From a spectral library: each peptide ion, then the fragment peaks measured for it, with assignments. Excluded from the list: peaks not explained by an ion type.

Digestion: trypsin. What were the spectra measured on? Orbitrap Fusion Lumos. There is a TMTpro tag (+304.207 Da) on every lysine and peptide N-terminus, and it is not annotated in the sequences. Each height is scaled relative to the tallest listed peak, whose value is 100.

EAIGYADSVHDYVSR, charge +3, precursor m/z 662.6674
• 136.075 : 73 imm Y
• 305.215 : 34 whole tag
• 388.687 : 74 y6 2+
• 434.257 : 38 b1
• 505.293 : 75 b2
• 524.281 : 77 y4
• 618.378 : 55 b3
• 639.303 : 63 y5
• 675.401 : 100 b4
• 776.368 : 94 y6
• 838.466 : 36 b5
• 962.467 : 36 y8
• 1024.534 : 24 b7
• 1077.492 : 43 y9
• 1148.526 : 23 y10
• 1368.615 : 37 y12
P(correct): 99%

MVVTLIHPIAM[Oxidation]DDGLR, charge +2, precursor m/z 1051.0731
• 175.118 : 12 y1
• 305.213 : 14 whole tag
• 345.224 : 100 y3
• 408.260 : 16 a1
• 436.255 : 78 b1
• 460.251 : 39 y4
• 507.330 : 11 a2
• 535.323 : 58 b2
• 634.391 : 58 b3
• 735.439 : 46 b4
• 830.513 : 26 b5-H2O
• 848.523 : 55 b5
• 939.487 : 54 y9-CH4SO
• 961.607 : 68 b6
• 1003.486 : 23 y9
• 1019.078 : 39 precursor-CH4SO 2+
• 1076.548 : 35 y10-CH4SO
• 1077.548 : 39 y10-CH4SO M+1
• 1098.665 : 29 b7
• 1140.545 : 18 y10
• 1141.546 : 18 y10 M+1
• 1189.631 : 16 y11-CH4SO
• 1190.632 : 19 y11-CH4SO M+1
• 1403.761 : 16 y13-CH4SO
• 1404.761 : 26 y13-CH4SO M+1
P(correct): 99%